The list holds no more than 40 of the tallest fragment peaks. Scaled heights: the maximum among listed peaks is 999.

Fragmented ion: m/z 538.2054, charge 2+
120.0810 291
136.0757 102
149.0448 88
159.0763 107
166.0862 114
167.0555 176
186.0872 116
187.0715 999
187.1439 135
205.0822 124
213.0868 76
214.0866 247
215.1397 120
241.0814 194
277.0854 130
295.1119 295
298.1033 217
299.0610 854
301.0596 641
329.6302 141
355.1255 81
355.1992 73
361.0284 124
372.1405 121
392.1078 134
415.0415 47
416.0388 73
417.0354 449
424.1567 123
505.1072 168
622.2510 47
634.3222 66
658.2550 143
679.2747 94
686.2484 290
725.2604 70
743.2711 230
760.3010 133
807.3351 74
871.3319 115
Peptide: FM(ox)EDFGQEG (0.99)
PTMs: oxidation on M2
Formula: C46H62N10O18S
Precursor error: -0.2 ppm
Explained intensity: 37%
Backbone bonds with an ion: 5 of 8
Neutral mass: 1074.396 Da
Residues whose order the peaks leave open: F1-M2, D4-F5, E8-G9
Identified fragments: y2 (205.0822), b2 (295.1119), b3 (424.1567), b5 (686.2484), b6 (743.2711), b7 (871.3319), y2-H2O (187.0715), b5-CH4SO (622.2510), b6-CH4SO (679.2747), b6-H2O (725.2604), b7-CH4SO (807.3351), a5 (658.2550), imm F (120.0810)

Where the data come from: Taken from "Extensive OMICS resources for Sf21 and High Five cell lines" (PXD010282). Species in the dataset: Spodoptera frugiperda and Trichoplusia ni. Conditions of this sample: strain: High Five; material: cells; extract: tryptic peptides, high pH reversed-phase prefractionated; method: MaxQuant Andromeda peak list, HCD FTMS. The protein sample was treated with trypsin for digestion. Processing: isotope clusters collapsed and converted to charge 1; other peaks left as measured.